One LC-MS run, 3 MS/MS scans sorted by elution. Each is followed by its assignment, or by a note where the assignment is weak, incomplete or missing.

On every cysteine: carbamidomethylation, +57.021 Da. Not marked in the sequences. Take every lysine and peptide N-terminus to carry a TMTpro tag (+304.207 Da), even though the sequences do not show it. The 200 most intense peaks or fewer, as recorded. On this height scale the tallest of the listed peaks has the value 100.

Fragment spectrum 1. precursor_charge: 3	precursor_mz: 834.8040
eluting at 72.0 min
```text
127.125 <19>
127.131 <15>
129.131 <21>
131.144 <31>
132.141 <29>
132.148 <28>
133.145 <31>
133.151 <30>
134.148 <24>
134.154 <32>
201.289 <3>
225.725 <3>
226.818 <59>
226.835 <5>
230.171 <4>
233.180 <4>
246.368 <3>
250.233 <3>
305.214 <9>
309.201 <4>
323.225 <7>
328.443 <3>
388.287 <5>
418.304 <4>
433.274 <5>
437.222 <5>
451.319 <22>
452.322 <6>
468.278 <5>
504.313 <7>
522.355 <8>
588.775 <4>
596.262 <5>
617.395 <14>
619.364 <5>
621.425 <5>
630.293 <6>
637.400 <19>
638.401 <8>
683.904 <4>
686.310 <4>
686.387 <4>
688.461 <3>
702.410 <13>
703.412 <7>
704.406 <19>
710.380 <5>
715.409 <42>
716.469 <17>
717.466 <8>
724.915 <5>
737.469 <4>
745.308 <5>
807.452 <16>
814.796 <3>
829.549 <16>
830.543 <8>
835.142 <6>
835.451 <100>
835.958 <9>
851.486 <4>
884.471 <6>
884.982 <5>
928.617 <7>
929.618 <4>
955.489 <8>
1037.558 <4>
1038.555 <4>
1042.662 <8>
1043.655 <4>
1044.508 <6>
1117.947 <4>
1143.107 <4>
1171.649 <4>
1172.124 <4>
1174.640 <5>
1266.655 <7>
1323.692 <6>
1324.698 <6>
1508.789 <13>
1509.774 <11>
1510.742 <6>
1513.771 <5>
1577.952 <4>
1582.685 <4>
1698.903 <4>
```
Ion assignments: reporter ion = 134.154 | reporter ion = 131.144 | reporter ion = 133.145 | reporter ion = 133.151 | reporter ion = 132.141 | reporter ion = 132.148 | reporter ion = 134.148 | y1 = 451.319 | reporter ion = 129.131 | y2 = 637.400 | reporter ion = 127.125 | b4 = 716.469 | b5 = 829.549 | reporter ion = 127.131 | b3 = 617.395 | cleaved tag = 305.214 | b7 = 1042.662 | y2 isotope = 638.401 | b4 isotope = 717.466 | y9 = 1266.655 | b2 = 504.313 | b6 = 928.617 | y10 isotope = 1324.698 | y1 isotope = 452.322 | y10 = 1323.692 | b12-NH3++ = 724.915 | b1 = 433.274 | y6 isotope = 1038.555 | y4 = 851.486 | b6 isotope = 929.618 | y6 = 1037.558
Top hit: QALVLVNHGGATADDVWK - 0.99
From protein: UDP-N-acetylenolpyruvoylglucosamine reductase (murB, P61433)

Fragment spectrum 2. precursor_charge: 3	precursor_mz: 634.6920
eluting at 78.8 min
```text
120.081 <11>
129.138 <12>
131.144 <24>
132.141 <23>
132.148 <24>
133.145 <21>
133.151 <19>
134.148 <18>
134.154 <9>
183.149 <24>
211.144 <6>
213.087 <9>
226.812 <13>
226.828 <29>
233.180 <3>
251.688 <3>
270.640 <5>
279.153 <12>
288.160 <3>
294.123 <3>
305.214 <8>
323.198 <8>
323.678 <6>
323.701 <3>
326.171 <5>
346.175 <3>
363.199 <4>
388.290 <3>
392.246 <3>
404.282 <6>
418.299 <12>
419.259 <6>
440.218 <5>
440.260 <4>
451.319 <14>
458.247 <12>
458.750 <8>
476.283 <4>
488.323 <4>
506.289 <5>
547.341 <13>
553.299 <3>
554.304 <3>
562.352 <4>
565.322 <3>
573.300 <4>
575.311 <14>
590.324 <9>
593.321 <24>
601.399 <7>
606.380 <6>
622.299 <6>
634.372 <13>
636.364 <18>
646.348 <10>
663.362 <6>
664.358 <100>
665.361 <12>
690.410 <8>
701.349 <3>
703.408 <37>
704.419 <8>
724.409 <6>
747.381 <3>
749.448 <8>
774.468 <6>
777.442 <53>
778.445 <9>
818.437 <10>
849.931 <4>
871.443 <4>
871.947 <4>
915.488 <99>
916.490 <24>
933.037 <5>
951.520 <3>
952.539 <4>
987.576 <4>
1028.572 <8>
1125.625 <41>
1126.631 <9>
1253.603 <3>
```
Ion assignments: b4 = 664.358 | y8 = 915.488 | b5 = 777.442 | y10 = 1125.625 | y6 = 703.408 | reporter ion = 131.144 | b3 = 593.321 | reporter ion = 132.148 | y8 isotope = 916.490 | internal-LP-CO = 183.149 | reporter ion = 132.141 | reporter ion = 133.145 | reporter ion = 133.151 | a4 = 636.364 | reporter ion = 134.148 | b3-H2O = 575.311 | b4 isotope = 665.361 | reporter ion = 129.138 | y8++ = 458.247 | b4-H2O = 646.348 | y7 = 818.437 | reporter ion = 134.154 | internal-PD = 213.087 | b5 isotope = 778.445 | y5 = 590.324 | y10 isotope = 1126.631 | a5 = 749.448 | cleaved tag = 305.214 | y9 = 1028.572 | y8++ isotope = 458.750 | b1 = 419.259 | internal-LP = 211.144 | b2 = 506.289 | internal-LPD = 326.171 | y4 = 476.283 | b7 = 987.576 | y5-NH3 = 573.300 | y3 = 363.199 | y3-NH3 = 346.175 | a3 = 565.322 | internal-PDLNI = 553.299
Top hit: NSSALPLPDLNITSR - 0.99
From protein: Uncharacterized protein (Bd2429, Q6MKG4)

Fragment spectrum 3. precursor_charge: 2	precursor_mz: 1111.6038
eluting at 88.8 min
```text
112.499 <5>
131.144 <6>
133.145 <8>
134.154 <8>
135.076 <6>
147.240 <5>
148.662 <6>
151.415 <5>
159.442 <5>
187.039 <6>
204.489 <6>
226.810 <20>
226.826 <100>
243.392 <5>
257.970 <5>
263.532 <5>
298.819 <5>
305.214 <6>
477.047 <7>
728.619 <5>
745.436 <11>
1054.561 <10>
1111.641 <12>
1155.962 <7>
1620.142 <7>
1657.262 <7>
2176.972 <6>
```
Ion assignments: none
Top hit: unassigned

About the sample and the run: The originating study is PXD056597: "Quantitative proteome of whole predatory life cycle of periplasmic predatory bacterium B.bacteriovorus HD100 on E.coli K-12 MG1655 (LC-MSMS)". The sample analysed here came from Bdellovibrio bacteriovorus HD100. Recorded for this sample: strain: HD100 and K-12 MG1655; material: cell pellet; genotype: wild type; medium: Ca/HEPES buffer. The peptides come from proteins digested with trypsin. MS/MS acquired on Orbitrap Fusion Lumos.